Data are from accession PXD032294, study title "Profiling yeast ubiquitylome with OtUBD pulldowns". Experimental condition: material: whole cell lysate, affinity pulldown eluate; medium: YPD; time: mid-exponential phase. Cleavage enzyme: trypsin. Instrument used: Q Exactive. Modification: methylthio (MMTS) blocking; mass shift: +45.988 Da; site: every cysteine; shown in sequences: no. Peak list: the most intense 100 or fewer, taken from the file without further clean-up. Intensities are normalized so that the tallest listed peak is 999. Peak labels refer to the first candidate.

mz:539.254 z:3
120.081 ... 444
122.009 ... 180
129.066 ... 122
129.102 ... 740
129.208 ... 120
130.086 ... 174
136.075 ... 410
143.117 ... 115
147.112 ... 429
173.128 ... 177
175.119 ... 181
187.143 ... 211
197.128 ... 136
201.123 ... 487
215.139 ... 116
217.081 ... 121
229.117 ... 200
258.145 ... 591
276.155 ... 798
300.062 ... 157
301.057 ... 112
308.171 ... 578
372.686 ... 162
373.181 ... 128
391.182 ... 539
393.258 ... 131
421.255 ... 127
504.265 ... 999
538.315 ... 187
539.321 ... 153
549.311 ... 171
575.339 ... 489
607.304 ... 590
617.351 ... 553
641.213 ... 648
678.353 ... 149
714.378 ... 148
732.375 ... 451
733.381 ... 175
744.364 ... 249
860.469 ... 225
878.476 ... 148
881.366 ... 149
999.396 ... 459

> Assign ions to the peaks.
147.112 y(1) +K; 276.155 y(2) +E; 391.182 y(3) +D; 504.265 y(4) +L; 617.351 y(5) +I; 732.375 y(6) +D; 881.366 y(7) +C; 308.171 b(3) +LGH; 421.255 b(4) +I; 549.311 b(5) +Q; 678.353 b(6) +E; 999.396 b(9) +GCD; 129.102 y(1)-H2O; 130.086 y(1)-NH3; 258.145 y(2)-H2O; 143.117 a(2); 393.258 a(4); 201.123 internal DI-CO; 229.117 internal DI; 733.381 y(6) iso1

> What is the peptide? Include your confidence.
{"LGHIQEGCDILDEK": 0.99}

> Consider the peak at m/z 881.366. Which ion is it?
Identity of m/z 881.366: y(7) - the last 7 residues (CDILDEK), charge 1+.

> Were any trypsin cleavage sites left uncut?
Zero.

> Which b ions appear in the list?
b3, b4, b5, b6 and b9.